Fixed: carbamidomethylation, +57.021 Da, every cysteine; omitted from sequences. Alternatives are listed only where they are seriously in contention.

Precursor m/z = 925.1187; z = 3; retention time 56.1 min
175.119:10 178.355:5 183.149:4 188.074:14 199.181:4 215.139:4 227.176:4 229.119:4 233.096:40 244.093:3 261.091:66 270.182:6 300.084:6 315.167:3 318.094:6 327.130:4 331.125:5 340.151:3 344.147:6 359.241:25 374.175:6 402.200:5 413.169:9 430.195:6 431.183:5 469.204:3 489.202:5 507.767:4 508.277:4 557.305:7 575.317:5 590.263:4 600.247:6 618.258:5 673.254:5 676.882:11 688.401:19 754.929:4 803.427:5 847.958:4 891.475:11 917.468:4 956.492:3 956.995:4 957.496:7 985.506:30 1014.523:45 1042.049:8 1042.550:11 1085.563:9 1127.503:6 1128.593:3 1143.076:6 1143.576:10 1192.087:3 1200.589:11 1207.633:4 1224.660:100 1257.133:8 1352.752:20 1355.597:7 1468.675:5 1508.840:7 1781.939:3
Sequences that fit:
* MEIDDSIGMSGEGVKPLPNDITDALR, 0.99
Elemental formula: C116H193N31O43S2
Error: +1.2 ppm
Bonds covered: 19 of 25
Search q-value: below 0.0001
Fragment matches: y1 175.119; internal IT 215.139; internal ID 229.119; a2 233.096; internal GEG 244.093; b2 261.091; internal DDS-H2O 300.084; internal DDS 318.094; internal PND 327.130; internal SGEG 331.125; internal IDD 344.147; y3 359.241; b3 374.175; b4 489.202; y9++ 507.767; y5-H2O 557.305; y5 575.317; b6-H2O 673.254; y12++ 676.882; y6 688.401; y14++ 754.929; y7 803.427; y16++ 847.958; y17++ 891.475; y8 917.468; y18++ 956.995; y18++ isotope 957.496; y19++ 985.506; y9 1014.523; y20++ 1042.049; y20++ isotope 1042.550; y21++ 1085.563; y22++ 1143.076; y22++ isotope 1143.576; y23-NH3++ 1192.087; y23++ 1200.589; y11-NH3 1207.633; y11 1224.660; y24++ 1257.133; y12 1352.752; y14 1508.840; y17 1781.939

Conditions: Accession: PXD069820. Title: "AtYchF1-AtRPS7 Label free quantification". The sample analysed here came from Arabidopsis thaliana. Experimental condition: material: whole seedlings; time: 11 days old. Proteins were cut into peptides with trypsin. MS instrument: Orbitrap Fusion Lumos | fragmentation: HCD.